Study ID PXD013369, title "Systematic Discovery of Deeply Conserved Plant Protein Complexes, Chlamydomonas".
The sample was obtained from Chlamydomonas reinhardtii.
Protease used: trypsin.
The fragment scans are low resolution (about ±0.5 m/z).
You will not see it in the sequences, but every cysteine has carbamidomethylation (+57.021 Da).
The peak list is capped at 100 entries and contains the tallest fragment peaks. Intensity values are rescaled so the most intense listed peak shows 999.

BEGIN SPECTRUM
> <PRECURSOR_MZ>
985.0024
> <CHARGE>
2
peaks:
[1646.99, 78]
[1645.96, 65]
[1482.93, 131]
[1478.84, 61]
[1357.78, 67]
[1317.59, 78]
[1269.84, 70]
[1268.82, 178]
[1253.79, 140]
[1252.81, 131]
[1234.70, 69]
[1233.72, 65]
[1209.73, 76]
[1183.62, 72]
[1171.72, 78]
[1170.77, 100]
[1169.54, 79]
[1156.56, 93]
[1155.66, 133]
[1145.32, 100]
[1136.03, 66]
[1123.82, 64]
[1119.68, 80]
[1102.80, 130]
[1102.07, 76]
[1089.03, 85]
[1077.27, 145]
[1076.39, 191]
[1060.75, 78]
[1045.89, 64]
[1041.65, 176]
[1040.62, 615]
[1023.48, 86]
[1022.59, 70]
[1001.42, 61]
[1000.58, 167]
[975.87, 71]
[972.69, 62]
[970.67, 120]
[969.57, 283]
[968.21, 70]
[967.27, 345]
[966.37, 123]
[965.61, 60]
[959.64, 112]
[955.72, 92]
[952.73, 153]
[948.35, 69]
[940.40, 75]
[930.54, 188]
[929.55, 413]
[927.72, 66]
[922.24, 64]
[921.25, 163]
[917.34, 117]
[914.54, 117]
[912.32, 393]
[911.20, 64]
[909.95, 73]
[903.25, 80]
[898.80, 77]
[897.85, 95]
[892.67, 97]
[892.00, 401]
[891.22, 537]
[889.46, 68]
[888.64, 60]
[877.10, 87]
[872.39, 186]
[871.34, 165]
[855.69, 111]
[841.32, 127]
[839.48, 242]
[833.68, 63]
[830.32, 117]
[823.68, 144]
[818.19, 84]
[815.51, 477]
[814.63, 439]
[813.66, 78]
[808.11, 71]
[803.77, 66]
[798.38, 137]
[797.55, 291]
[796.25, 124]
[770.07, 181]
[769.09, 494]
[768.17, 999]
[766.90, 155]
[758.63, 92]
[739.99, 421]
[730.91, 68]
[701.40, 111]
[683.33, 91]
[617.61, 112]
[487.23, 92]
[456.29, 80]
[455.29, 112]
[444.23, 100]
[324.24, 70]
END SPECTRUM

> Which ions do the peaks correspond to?
y6 at 815.51 | y8 at 969.57 | y9 at 1040.62 | y10 at 1155.66 | y11 at 1268.82 | y13 at 1482.93 | y14 at 1645.96 | y14++ at 823.68 | b2 at 324.24 | b3 at 487.23 | b5 at 701.40 | b6 at 814.63 | b7 at 929.55 | b8 at 1000.58 | b15++ at 912.32 | y6-H2O at 797.55 | y9-H2O at 1022.59 | b5-H2O at 683.33 | y6-H2O M+1 at 798.38 | b7 M+1 at 930.54 | y8 M+1 at 970.67 | b8 M+1 at 1001.42 | y9 M+1 at 1041.65 | y10 M+1 at 1156.56 | y11 M+1 at 1269.84 | y14 M+1 at 1646.99

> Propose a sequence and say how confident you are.
WHYTIIDAPGHRDFIK - 99%

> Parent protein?
Elongation factor Tu, chloroplastic (CHLRE_12g498600v5, A0A2K3D3E1), residues 124 to 139; number of other genes with the same peptide: 2.

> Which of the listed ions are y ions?
y6, y8, y9, y10, y11, y13 and y14.

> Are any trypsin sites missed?
n = 1; after R12.